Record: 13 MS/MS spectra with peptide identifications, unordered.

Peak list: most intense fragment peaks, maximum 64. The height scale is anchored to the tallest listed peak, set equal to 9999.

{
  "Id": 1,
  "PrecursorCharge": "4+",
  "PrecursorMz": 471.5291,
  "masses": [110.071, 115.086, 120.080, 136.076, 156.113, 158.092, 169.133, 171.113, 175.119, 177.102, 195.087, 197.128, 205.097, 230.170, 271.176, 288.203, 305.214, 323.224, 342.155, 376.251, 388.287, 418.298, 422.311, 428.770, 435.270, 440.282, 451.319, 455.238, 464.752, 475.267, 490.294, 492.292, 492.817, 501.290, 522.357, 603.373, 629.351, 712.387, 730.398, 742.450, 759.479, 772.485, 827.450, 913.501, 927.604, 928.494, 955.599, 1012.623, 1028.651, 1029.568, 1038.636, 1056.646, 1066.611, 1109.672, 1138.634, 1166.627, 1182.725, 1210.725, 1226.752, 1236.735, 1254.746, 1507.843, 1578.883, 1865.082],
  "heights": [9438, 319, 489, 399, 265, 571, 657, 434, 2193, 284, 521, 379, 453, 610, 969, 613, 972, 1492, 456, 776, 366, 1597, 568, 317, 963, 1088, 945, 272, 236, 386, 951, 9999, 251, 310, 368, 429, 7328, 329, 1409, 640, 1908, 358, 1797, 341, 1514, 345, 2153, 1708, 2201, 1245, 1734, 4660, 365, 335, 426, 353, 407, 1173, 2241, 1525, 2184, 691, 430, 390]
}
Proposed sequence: (+304.21)-ANLRPVTPTHGFLR
Posterior probability: 99%
Monoisotopic mass: 1882.0862 Da | Intensity explained: 80% | Bond coverage: 13 of 13 | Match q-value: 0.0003 | Source protein: Synemin (Synm, Q70IV5)
Peak identities:
175.119,y1
288.203,y2
435.270,y3
492.292,y4
629.351,y5
730.398,y6
827.450,y7
928.494,y8
464.752,y8²⁺
1507.843,y13
376.251,b1
490.294,b2
603.373,b3
759.479,b4
428.770,b5²⁺
955.599,b6
1056.646,b7
1254.746,b9
158.092,y1-NH3
271.176,y2-NH3
475.267,y4-NH3
712.387,y6-H2O
742.450,b4-NH3
1038.636,b7-H2O
1236.735,b9-H2O
927.604,a6
1028.651,a7
1226.752,a9
169.133,int. PV-CO
177.102,int. GF-CO
195.087,int. HG
197.128,int. PV
205.097,int. GF
342.155,int. HGF
455.238,int. HGFL
110.071,immonium H
120.080,immonium F
305.214,tag ion

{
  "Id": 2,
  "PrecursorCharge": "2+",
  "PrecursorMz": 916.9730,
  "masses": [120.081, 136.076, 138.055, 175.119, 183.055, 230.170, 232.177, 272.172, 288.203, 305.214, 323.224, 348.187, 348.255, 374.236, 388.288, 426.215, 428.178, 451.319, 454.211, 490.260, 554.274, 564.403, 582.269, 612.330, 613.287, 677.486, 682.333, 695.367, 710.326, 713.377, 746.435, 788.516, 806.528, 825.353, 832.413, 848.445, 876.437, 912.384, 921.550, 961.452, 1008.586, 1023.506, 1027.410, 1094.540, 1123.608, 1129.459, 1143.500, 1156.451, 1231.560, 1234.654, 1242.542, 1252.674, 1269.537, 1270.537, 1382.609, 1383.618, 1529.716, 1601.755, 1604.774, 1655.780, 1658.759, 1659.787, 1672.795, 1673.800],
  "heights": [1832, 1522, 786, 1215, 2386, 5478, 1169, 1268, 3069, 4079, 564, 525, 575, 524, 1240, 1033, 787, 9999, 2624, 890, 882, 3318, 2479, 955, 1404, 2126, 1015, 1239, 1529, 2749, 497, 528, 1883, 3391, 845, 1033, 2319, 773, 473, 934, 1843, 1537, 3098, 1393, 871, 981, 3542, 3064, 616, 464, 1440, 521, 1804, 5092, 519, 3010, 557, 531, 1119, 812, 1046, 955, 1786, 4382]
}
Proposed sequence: [+304.2071]-C[+45.9877]QQDSDELLK[+304.2071]
Posterior probability: 90%
Source protein: Ubiquitin-like modifier-activating enzyme 6 (Uba6, Q8C7R4)
Peak identities:
451.319,y1
564.403,y2
677.486,y3
806.528,y4
921.550,y5
1008.586,y6
1123.608,y7
454.211,b1
582.269,b2
710.326,b3
825.353,b4
912.384,b5
1027.410,b6
1156.451,b7
1269.537,b8
1382.609,b9
788.516,y4-H2O
1234.654,y8-NH3
426.215,a1
554.274,a2
682.333,a3
305.214,tag ion

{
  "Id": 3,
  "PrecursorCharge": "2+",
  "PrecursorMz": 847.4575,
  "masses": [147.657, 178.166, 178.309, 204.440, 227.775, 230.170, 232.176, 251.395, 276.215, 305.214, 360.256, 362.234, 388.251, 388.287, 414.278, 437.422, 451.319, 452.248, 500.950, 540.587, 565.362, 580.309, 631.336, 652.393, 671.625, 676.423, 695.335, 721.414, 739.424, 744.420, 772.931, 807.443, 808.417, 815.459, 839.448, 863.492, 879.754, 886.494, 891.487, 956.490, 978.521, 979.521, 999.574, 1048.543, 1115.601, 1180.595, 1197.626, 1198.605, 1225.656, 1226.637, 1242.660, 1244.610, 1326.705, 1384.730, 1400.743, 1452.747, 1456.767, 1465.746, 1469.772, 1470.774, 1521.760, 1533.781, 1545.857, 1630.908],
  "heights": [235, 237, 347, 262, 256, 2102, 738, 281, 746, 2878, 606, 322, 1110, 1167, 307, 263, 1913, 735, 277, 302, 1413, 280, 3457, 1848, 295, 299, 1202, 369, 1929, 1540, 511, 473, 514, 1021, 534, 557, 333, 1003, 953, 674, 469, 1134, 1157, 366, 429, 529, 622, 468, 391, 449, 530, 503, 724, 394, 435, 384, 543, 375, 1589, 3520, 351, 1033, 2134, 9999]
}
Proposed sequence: (+304.21)-M(+15.99)QDLFSSNK(+304.21)
Posterior probability: 99%
Monoisotopic mass: 1692.9002 Da | Intensity explained: 37% | Bond coverage: 8 of 8 | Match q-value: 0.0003
Peak identities:
451.319,y1
565.362,y2
652.393,y3
739.424,y4
886.494,y5
999.574,y6
1242.660,y8
452.248,b1
580.309,b2
695.335,b3
808.417,b4
721.414,y4-H2O
631.336,b3-CH4SO
744.420,b4-CH4SO
891.487,b5-CH4SO
978.521,b6-CH4SO
815.459,precursor-CH4SO²⁺
305.214,tag ion

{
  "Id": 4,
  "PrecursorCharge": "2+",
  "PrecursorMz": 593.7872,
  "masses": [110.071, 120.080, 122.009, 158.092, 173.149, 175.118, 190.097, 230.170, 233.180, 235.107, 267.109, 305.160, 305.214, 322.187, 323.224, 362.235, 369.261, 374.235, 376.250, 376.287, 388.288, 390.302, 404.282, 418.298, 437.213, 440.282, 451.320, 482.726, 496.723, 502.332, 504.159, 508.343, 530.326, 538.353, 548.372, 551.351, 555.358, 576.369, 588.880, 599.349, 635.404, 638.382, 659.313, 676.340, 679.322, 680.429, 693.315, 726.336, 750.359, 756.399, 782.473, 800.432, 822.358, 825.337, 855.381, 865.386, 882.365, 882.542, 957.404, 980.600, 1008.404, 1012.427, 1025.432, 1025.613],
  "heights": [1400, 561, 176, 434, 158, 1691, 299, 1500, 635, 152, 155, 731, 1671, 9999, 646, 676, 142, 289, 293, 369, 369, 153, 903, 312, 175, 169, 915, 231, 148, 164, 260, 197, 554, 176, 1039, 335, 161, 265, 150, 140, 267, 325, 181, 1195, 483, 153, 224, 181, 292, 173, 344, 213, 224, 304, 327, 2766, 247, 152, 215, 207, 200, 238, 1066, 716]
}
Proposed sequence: [+304.2071]-GPAC[+45.9877]ADFR
Posterior probability: 90%
Source protein: Family with sequence similarity 98, member C (Fam98c, E9PYD1)
Peak identities:
175.118,y1
322.187,y2
437.213,y3
825.337,y7
362.235,b1
530.326,b3
679.322,b4
750.359,b5
865.386,b6
158.092,y1-NH3
305.160,y2-NH3
502.332,a3
504.159,int. PAC[+45.9877]AD
120.080,immonium F
305.214,tag ion

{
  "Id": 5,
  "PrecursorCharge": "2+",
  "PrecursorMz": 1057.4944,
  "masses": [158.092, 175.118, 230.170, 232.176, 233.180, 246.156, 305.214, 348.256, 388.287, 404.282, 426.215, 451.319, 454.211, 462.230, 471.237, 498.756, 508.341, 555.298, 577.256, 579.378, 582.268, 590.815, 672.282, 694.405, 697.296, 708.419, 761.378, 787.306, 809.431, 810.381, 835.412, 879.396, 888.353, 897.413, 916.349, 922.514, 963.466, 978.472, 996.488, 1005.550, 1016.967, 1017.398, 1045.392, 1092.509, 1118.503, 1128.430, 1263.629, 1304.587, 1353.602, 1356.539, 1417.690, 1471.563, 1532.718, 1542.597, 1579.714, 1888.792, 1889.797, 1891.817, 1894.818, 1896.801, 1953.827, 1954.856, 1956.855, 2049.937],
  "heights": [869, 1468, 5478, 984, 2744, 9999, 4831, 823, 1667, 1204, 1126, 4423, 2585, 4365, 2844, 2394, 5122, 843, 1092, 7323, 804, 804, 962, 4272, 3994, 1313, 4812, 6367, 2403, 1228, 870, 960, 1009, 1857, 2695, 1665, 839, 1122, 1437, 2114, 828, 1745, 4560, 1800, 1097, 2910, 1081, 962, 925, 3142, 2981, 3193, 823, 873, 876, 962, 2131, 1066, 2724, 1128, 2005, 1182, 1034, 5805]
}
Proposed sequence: [+304.2071]-C[+45.9877]QDLSVNQDLADTDAR
Posterior probability: 90%
Source protein: Annexin A1 (Anxa1, P10107)
Peak identities:
175.118,y1
246.156,y2
462.230,y4
577.256,y5
761.378,y7
1118.503,y10
1417.690,y13
1532.718,y14
454.211,b1
582.268,b2
697.296,b3
810.381,b4
897.413,b5
996.488,b6
1353.602,b9
158.092,y1-NH3
879.396,b5-H2O
978.472,b6-H2O
1092.509,b7-H2O
426.215,a1
305.214,tag ion

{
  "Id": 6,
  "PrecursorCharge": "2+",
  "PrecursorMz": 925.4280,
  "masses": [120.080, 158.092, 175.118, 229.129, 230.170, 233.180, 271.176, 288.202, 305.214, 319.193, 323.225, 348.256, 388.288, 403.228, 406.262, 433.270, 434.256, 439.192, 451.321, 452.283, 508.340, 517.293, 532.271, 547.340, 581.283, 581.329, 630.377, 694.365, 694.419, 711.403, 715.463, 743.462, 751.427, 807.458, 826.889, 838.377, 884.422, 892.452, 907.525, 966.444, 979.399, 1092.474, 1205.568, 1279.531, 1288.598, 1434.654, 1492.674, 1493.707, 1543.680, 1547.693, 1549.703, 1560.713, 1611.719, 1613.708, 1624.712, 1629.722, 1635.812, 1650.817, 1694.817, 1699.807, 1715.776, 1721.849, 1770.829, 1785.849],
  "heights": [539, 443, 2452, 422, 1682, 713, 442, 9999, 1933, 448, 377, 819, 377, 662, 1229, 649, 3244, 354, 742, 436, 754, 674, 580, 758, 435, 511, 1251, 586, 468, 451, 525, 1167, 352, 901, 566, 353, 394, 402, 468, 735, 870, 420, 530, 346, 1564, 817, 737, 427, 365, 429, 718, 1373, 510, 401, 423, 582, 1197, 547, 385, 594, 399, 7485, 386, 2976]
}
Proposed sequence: [+304.2071]-EM[+15.9949]LIC[+45.9877]TNM[+15.9949]EDLR
Posterior probability: 90%
Source protein: Septin-10 (Septin10, Q8C650)
Peak identities:
175.118,y1
288.202,y2
403.228,y3
532.271,y4
434.256,b1
807.458,b4
158.092,y1-NH3
271.176,y2-NH3
439.192,y7-NH3²⁺
979.399,y8-CH4SO
1092.474,y9-CH4SO
1205.568,y10-CH4SO
517.293,b2-CH4SO
630.377,b3-CH4SO
743.462,b4-CH4SO
892.452,b5-CH4SO
406.262,a1
305.214,tag ion

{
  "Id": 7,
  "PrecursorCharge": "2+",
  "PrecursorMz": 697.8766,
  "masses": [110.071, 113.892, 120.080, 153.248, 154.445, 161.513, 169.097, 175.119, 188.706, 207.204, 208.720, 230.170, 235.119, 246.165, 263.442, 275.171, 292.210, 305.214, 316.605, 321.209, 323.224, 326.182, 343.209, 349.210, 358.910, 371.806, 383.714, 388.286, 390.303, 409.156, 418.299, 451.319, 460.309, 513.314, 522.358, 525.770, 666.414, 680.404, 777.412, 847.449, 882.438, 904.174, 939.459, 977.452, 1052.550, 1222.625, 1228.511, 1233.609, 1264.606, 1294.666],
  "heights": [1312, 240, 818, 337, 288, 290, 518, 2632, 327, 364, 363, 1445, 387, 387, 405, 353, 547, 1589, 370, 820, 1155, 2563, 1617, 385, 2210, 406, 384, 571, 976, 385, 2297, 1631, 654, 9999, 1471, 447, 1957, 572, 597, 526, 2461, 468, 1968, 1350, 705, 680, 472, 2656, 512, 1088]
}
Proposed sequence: [+304.2071]-IC[+45.9877]TVDGIPAR
Posterior probability: 90%
Source protein: Ras-related protein R-Ras (Rras, P10833)
Peak identities:
175.119,y1
343.209,y3
513.314,y5
977.452,y9
418.299,b1
882.438,b5
939.459,b6
1052.550,b7
326.182,y3-NH3
390.303,a1
169.097,int. PA
305.214,tag ion

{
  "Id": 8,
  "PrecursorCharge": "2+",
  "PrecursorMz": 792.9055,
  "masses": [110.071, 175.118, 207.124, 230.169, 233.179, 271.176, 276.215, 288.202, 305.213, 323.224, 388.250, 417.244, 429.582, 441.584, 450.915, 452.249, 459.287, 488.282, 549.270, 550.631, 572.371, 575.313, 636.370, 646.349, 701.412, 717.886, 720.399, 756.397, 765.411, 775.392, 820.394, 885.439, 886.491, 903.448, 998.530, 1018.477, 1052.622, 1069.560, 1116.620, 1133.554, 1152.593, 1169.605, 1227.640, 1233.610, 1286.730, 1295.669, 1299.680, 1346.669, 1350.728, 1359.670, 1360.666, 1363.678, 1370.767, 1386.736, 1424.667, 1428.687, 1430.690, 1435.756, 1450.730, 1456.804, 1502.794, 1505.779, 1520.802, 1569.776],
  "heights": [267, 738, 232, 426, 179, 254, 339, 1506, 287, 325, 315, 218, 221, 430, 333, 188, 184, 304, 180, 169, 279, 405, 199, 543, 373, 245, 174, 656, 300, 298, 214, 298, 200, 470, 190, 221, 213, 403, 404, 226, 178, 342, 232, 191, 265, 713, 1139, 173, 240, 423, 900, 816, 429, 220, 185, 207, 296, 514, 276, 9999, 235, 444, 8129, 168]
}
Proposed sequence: (+304.21)-M(+15.99)ALEGQM(+15.99)AELR
Posterior probability: 90%
Monoisotopic mass: 1583.7972 Da | Intensity explained: 18% | Bond coverage: 7 of 10 | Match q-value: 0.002 | Source protein: Obscurin (Obscn, A2AAJ9)
Peak identities:
175.118,y1
288.202,y2
417.244,y3
488.282,y4
820.394,y7
1133.554,y10
452.249,b1
636.370,b3
765.411,b4
271.176,y2-NH3
756.397,y7-CH4SO
885.439,y8-CH4SO
998.530,y9-CH4SO
1069.560,y10-CH4SO
459.287,b2-CH4SO
572.371,b3-CH4SO
701.412,b4-CH4SO
886.491,b6-CH4SO
1233.610,b9-CH4SO
305.213,tag ion

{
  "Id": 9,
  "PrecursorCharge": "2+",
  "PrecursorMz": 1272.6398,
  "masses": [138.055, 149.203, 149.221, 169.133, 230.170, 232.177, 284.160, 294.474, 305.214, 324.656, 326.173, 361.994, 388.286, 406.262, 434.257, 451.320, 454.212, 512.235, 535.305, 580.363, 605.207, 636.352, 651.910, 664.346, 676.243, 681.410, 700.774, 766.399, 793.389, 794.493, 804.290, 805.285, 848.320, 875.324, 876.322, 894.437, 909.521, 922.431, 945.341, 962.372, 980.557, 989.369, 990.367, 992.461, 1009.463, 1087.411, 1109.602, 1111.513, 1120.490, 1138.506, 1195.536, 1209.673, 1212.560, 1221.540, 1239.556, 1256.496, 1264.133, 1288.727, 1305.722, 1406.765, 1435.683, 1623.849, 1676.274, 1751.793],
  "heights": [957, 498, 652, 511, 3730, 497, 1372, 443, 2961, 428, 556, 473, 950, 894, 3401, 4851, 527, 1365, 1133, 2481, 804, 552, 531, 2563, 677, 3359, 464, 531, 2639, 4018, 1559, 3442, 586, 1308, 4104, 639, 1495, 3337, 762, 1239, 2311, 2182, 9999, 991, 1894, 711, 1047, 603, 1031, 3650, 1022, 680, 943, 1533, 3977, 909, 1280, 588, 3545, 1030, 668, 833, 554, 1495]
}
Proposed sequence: (+304.21)-ETEEESETPVEADLTEK(+304.21)
Posterior probability: 99%
Monoisotopic mass: 2543.2623 Da | Intensity explained: 55% | Bond coverage: 15 of 16 | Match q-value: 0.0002 | Source protein: Metastasis-associated protein MTA3 (Mta3, Q924K8)
Peak identities:
451.320,y1
580.363,y2
681.410,y3
794.493,y4
909.521,y5
980.557,y6
1109.602,y7
1305.722,y9
1406.765,y10
434.257,b1
535.305,b2
664.346,b3
793.389,b4
922.431,b5
1009.463,b6
1138.506,b7
1239.556,b8
1435.683,b10
1120.490,b7-H2O
1221.540,b8-H2O
406.262,a1
636.352,a3
894.437,a5
1264.133,precursor-NH3²⁺
326.173,int. PVE
512.235,int. PVEAD
305.214,tag ion

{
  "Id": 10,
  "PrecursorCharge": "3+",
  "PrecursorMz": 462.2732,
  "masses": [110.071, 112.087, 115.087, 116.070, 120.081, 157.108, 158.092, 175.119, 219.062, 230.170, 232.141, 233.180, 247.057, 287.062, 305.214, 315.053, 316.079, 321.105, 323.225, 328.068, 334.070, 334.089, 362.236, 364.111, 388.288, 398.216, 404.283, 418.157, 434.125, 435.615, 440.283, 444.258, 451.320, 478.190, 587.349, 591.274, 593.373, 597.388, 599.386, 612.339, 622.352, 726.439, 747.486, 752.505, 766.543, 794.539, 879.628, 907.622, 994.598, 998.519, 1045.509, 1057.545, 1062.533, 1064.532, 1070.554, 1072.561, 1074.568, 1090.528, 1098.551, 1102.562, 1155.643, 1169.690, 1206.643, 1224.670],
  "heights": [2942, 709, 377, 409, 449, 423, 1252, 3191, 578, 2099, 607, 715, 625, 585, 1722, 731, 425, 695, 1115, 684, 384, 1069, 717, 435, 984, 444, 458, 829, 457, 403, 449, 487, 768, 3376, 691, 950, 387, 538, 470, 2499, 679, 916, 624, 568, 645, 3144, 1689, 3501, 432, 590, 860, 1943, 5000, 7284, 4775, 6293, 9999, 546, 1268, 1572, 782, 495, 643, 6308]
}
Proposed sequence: [+304.2071]-GK[+304.2071]LPC[+45.9877]GR
Posterior probability: 90%
Source protein: Cell surface glycoprotein MUC18 (Mcam, Q8R2Y2)
Peak identities:
175.119,y1
232.141,y2
478.190,y4
591.274,y5
362.236,b1
794.539,b2
907.622,b3
157.108,y1-H2O
158.092,y1-NH3
364.111,y3-NH3
766.543,a2
879.628,a3
112.087,immonium R-NH3
305.214,tag ion

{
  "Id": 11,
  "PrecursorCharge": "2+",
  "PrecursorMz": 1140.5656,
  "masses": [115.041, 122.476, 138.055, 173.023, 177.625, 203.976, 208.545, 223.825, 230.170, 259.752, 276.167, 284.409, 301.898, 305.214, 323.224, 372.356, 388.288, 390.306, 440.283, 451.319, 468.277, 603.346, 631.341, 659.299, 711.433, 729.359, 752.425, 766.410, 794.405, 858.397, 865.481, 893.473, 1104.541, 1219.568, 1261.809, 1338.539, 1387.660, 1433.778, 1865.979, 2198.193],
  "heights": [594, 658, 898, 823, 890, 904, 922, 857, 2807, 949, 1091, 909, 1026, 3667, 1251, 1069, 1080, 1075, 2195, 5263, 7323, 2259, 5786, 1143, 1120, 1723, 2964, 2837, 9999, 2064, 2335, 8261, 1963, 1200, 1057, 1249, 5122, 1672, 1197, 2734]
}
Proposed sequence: [+304.2071]-YYYVPADFVEC[+45.9877]EK[+304.2071]
Posterior probability: 90%
Source protein: Phosphorylase b kinase regulatory subunit beta (Phkb, Q7TSH2)
Peak identities:
451.319,y1
729.359,y3
858.397,y4
1104.541,y6
1219.568,y7
1387.660,y9
468.277,b1
631.341,b2
794.405,b3
893.473,b4
440.283,a1
603.346,a2
766.410,a3
865.481,a4
659.299,int. PADFVE
305.214,tag ion

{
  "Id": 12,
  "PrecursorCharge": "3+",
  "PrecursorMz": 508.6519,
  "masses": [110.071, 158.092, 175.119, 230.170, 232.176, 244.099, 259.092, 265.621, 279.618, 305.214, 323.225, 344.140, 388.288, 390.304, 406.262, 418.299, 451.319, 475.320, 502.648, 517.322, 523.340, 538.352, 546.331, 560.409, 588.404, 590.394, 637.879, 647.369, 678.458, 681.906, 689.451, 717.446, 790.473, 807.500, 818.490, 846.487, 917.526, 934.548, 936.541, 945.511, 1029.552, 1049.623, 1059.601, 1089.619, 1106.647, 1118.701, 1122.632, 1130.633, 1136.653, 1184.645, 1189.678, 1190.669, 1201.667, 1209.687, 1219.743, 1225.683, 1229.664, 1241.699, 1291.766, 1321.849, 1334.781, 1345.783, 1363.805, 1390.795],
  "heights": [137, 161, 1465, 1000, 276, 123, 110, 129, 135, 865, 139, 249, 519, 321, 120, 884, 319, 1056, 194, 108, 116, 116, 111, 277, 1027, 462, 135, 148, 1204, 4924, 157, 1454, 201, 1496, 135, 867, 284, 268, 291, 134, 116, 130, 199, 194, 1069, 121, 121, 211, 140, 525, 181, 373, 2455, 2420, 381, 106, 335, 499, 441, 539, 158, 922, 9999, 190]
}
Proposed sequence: (+304.21)-LGLEEAK(+304.21)R
Posterior probability: 99%
Monoisotopic mass: 1522.9328 Da | Intensity explained: 32% | Bond coverage: 7 of 7 | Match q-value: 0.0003 | Source protein: Nebulin (Neb, A0A571BF58)
Peak identities:
175.119,y1
678.458,y3
807.500,y4
936.541,y5
1049.623,y6
1106.647,y7
418.299,b1
475.320,b2
588.404,b3
717.446,b4
846.487,b5
917.526,b6
158.092,y1-NH3
590.394,y2-NH3
790.473,y4-NH3
1089.619,y7-NH3
390.304,a1
560.409,a3
689.451,a4
818.490,a5
502.648,precursor-H2O³⁺
305.214,tag ion

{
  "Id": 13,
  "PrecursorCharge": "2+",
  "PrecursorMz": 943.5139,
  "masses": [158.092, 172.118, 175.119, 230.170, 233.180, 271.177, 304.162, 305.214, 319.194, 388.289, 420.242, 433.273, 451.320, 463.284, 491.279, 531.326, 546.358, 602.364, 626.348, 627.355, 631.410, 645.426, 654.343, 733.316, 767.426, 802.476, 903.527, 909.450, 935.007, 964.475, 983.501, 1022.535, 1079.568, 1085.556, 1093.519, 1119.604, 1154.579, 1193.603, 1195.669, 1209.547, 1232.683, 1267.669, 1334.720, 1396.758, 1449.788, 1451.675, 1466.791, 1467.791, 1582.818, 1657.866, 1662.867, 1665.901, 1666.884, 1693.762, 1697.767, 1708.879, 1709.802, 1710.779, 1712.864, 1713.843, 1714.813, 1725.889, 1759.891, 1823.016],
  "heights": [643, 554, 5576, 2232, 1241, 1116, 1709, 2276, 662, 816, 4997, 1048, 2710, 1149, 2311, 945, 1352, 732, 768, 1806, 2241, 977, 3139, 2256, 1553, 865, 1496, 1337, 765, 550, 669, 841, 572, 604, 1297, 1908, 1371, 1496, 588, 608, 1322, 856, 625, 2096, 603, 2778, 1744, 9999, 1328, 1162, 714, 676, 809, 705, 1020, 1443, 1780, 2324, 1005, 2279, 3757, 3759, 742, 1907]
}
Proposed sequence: (+304.21)-DAYISETSIAGSVLR
Posterior probability: 99%
Monoisotopic mass: 1885.0117 Da | Intensity explained: 32% | Bond coverage: 9 of 14 | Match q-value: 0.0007 | Source protein: Coagulation factor XIII B chain (F13b, Q07968)
Peak identities:
175.119,y1
531.326,y5
602.364,y6
802.476,y8
903.527,y9
1119.604,y11
1232.683,y12
1466.791,y14
420.242,b1
491.279,b2
654.343,b3
767.426,b4
983.501,b6
158.092,y1-NH3
271.177,y2-NH3
463.284,a2
626.348,a3
935.007,precursor-NH3²⁺
305.214,tag ion

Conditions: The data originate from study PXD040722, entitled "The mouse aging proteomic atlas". The sample material stems from Mus musculus. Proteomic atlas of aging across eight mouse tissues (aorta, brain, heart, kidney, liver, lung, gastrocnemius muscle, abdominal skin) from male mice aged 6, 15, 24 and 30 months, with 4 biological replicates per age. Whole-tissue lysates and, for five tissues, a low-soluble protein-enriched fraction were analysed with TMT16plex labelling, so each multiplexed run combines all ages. The proteins were cleaved with trypsin. These spectra were measured on Orbitrap Fusion Lumos.